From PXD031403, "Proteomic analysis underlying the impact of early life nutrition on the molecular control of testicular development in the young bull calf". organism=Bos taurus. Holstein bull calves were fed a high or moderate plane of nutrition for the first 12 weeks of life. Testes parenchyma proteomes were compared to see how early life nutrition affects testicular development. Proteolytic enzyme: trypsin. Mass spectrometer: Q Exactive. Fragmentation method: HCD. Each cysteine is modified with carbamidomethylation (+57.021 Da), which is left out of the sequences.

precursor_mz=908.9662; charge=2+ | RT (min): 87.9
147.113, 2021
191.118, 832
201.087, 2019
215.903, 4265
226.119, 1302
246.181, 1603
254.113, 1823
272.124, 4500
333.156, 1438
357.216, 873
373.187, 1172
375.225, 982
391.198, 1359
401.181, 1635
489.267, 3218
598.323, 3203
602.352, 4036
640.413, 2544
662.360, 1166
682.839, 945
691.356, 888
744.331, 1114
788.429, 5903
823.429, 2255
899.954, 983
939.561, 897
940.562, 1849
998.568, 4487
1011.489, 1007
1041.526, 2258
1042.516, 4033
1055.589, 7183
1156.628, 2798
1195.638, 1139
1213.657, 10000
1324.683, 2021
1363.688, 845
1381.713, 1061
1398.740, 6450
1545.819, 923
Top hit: EAAFGQGTGPIWLNEVK
Estimated probability: 99%
Also possible: -
Mods: none
Formula: C83H125N21O25
Monoisotopic mass: 1815.9155 Da
Mass error: +1.3 ppm
Bonds covered: 13 of 16
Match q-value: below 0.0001
Species: Bos taurus
Observed mass: 1815.918 Da
Order not fixed by the main ion series: E1-A2, G5-Q6, P10-I11
Identified fragments: 147.11 -> y1; 201.09 -> b2; 246.18 -> y2; 254.11 -> b3-H2O; 272.12 -> b3; 333.16 -> internal-FGQ; 357.22 -> y3-H2O; 375.23 -> y3; 401.18 -> b4-H2O; 489.27 -> y4; 598.32 -> y11-H2O++; 602.35 -> y5; 662.36 -> y12-H2O++; 691.36 -> y13-NH3++; 744.33 -> b8-H2O; 788.43 -> y6; 899.95 -> precursor-H2O++; 998.57 -> y8; 1011.49 -> b11-H2O; 1055.59 -> y9; 1156.63 -> y10; 1195.64 -> y11-H2O; 1213.66 -> y11; 1324.68 -> y12-NH3; 1381.71 -> y13-NH3; 1398.74 -> y13; 1545.82 -> y14